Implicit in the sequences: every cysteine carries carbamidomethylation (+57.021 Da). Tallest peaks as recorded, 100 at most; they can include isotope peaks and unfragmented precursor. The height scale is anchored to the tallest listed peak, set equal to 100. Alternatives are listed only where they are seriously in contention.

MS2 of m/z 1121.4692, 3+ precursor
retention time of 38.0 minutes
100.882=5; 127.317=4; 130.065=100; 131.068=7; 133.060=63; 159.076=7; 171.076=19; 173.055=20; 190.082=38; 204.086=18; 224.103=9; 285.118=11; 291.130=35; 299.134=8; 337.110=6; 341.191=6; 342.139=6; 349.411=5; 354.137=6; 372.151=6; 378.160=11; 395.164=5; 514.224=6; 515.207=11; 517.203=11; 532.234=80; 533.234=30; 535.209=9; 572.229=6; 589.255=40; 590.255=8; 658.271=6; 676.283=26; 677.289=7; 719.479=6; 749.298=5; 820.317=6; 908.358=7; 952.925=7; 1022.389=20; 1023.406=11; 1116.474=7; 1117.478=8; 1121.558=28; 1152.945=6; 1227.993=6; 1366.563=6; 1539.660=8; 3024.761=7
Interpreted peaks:
133.060 y1
190.082 y2
291.130 y3
378.160 y4
532.234 y6
589.255 y7
676.283 y8
1022.389 y12
173.055 y2-17
514.224 y6-18
515.207 y6-17
572.229 y7-17
658.271 y8-18
285.118 b4-18
372.151 b5-18
535.209 b6-18
159.076 internal GT
299.134 internal NPS
341.191 internal SPR
533.234 y6 iso1
590.255 y7 iso1
677.289 y8 iso1
Proposed sequence: GGSTSYGTGSETESPRNPSSAGSWN[+0.9840]SGSSGPGSTGN
Conf.: 45%
Alternative assignments: GGSTSYGTGSETESPRN[+0.9840]PSSAGSWNSGSSGPGSTGN (10%)
Too few site-determining ions to place the modification firmly.

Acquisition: The sample under study is from Homo sapiens. The sample: material: ejaculated spermatozoa. Dissociation method: HCD.